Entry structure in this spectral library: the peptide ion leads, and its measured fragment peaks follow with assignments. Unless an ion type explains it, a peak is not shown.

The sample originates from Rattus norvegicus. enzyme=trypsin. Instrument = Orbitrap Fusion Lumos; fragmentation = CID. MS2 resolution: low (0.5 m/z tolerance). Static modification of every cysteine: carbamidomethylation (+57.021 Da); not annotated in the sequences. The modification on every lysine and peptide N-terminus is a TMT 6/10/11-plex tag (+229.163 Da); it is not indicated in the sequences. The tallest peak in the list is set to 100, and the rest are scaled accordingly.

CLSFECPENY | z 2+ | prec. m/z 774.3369
```text
503.18|17.9 b2
505.23|8.2 y4-NH3
522.23|49.3 y4
590.37|8.8 b3
682.03|30.8 y5
720.35|6.3 b4-NH3
737.37|9.4 b4
765.53|31.4 p-H2O 2+
866.38|32.7 b5
958.36|4.7 y7
1026.48|100.0 b6
1045.36|5.7 y8
1252.62|13.5 b8
```
Estimated confidence: confident, 99%

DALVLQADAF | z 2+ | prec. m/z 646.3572
```text
405.22|7.4 y4-H2O
423.19|9.2 y4
533.28|31.6 y5-H2O
551.27|12.8 y5
610.32|7.8 b4-H2O
628.34|100.0 b4
629.26|23.4 b4 13C
637.40|53.0 p-H2O 2+
664.38|20.9 y6
741.51|29.4 b5
869.58|43.6 b6
940.55|11.5 b7
1055.61|15.1 b8
```
Estimated confidence: confident, 99%

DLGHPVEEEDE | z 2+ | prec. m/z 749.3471
```text
345.16|8.6 b1
424.79|10.1 b6 2+
489.53|28.4 b7 2+
554.15|44.5 b8 2+
618.66|63.0 b9 2+
624.35|9.3 a4
650.20|9.6 y5
652.35|64.7 b4
676.23|100.0 b10 2+
731.53|25.4 b5-H2O
740.75|34.8 p-H2O 2+
846.31|38.1 y7
```
Estimated confidence: confident, 99%